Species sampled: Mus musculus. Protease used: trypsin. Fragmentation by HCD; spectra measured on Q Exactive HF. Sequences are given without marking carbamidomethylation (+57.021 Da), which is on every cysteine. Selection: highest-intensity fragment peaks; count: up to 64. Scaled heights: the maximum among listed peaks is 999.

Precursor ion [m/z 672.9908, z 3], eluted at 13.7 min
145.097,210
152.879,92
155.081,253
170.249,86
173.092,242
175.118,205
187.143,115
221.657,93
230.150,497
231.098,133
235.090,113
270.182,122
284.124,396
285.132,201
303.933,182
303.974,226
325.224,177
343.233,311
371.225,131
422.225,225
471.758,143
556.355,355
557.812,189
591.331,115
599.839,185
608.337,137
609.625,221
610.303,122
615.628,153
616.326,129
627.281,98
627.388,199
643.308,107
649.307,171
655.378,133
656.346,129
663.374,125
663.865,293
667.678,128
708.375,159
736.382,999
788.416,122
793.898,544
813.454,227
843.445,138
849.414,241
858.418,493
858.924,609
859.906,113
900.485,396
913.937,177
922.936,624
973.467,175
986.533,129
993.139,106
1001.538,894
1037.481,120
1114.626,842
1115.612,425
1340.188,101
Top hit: ATEEDGSEQKVPEATNRR
Reliability: 99%
Modified residues: none
Molecular formula: C80H133N27O34
Precursor error: -0.1 ppm
Bonds covered: 9 of 17
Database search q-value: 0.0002
Protein's organism: Mus musculus
Measured neutral mass: 2015.951 Da
Order not shown by the fragments: G6-E8, Q9-K10, P12-R17
Interpreted peaks: 145.097 is a2, 155.081 is b2-H2O, 173.092 is b2, 175.118 is y1, 284.124 is b3-H2O, 325.224 is int(KVP), 422.225 is y7 2+, 471.758 is y8 2+, 591.331 is y10-NH3 2+, 599.839 is y10 2+, 615.628 is y16 3+, 627.281 is b12-H2O 2+, 649.307 is y17 3+, 736.382 is y13 2+, 793.898 is y14 2+, 843.445 is y7, 849.414 is y15-H2O 2+, 858.418 is y15 2+, 858.924 is y15 2+ iso1, 913.937 is y16-H2O 2+, 922.936 is y16 2+, 973.467 is y17 2+
Likely co-fragmented peptide: TKLTSGEAPGVRK/2 at m/z 672.39, with 230.150 is b2, 343.233 is b3, 556.355 is y5, 788.416 is b8, 813.454 is y8, 900.485 is y9, 1001.538 is y10, 1114.626 is y11